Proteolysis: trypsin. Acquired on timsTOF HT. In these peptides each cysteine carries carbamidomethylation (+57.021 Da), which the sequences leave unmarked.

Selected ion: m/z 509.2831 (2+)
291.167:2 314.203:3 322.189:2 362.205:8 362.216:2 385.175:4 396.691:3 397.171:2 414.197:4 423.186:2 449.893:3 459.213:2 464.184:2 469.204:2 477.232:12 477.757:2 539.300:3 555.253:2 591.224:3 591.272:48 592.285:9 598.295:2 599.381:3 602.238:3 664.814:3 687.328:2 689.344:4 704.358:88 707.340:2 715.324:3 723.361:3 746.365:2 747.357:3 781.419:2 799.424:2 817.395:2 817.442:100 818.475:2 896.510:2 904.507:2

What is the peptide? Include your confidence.
SIIINDASGK 0.99

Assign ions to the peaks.
y3+ +SGK (291.17); y4+ +A (362.21); y5+ +D (477.23); y6+ +N (591.27); y7+ +I (704.36); y8+ +I (817.44); b3+ +SII (314.20); y5-H2O+ (459.21); y7-NH3+ (687.33); y8-H2O+ (799.42); internal INDA (414.20)

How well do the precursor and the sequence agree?
The calculated m/z is 509.2824, so the error is +1.4 ppm.

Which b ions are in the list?
b3.

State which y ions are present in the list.
y3, y4, y5, y6, y7 and y8.

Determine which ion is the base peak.
Peak at m/z 817.442, assigned y8+: the last 8 residues (IINDASGK), charge 1+.